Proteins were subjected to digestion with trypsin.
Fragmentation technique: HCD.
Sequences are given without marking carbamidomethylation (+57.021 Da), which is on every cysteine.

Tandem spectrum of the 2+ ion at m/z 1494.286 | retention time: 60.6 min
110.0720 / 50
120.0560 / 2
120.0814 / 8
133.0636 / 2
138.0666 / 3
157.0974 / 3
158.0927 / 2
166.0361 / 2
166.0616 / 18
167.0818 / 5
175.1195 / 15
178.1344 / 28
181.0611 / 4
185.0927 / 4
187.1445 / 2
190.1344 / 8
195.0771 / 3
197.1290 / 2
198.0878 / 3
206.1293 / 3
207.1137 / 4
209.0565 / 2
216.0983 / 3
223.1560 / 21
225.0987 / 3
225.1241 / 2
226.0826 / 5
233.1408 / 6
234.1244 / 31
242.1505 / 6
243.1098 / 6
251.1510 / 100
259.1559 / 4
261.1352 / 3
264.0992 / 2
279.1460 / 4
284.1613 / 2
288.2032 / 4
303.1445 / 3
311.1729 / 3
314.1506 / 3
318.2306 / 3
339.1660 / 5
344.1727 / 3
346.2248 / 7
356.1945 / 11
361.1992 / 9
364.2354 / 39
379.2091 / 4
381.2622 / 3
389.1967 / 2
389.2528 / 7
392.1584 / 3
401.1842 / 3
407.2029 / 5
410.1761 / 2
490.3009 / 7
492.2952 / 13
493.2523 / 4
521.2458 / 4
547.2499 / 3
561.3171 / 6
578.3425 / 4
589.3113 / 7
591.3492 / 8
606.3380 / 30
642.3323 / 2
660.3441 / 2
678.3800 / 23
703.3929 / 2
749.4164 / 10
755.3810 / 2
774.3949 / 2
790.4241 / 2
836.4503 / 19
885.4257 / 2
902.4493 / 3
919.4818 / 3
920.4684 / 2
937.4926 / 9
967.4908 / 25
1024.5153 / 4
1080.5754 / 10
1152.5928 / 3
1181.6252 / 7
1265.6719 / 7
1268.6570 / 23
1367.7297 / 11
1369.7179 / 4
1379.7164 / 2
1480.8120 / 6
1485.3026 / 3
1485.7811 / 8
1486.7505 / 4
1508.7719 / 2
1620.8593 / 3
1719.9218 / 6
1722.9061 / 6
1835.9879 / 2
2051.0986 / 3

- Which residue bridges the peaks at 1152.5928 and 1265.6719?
  The match is leucine or isoleucine (L/I): gap 113.0791, residue mass 113.0841.

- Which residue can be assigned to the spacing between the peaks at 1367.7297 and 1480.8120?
  A gap of 113.0823 fits leucine or isoleucine (L/I), residue mass 113.0841.

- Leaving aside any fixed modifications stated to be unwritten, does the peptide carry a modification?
  None.

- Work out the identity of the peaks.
  175.1195 → y1
288.2032 → y2
389.2528 → y3
490.3009 → y4
591.3492 → y5
678.3800 → y6
749.4164 → y7
836.4503 → y8
967.4908 → y9
1080.5754 → y10
1181.6252 → y11
1268.6570 → y12
1367.7297 → y13
1480.8120 → y14
1722.9061 → y16
1835.9879 → y17
2051.0986 → y19
251.1510 → b2
364.2354 → b3
492.2952 → b4
606.3380 → b5
703.3929 → b6
790.4241 → b7
937.4926 → b8
1152.5928 → b10
1265.6719 → b11
1379.7164 → b12
1620.8593 → b14
1719.9218 → b15
158.0927 → y1-17
233.1408 → b2-18
346.2248 → b3-18
589.3113 → b5-17
919.4818 → b8-18
920.4684 → b8-17
223.1560 → a2
578.3425 → a5
1485.7811 → prec-17^2
157.0974 → int PS-28
167.0818 → int PS-18
185.0927 → int PS
198.0878 → int SQ-18
216.0983 → int SQ
242.1505 → int IQ
243.1098 → int QN
356.1945 → int IQN
379.2091 → int HIQ
493.2523 → int HIQN
547.2499 → int PSFSQ
110.0720 → immonium H
120.0814 → immonium F

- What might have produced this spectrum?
  LHIQNPSFSQINQLVSTIMSASTTTLR
Probability: 99%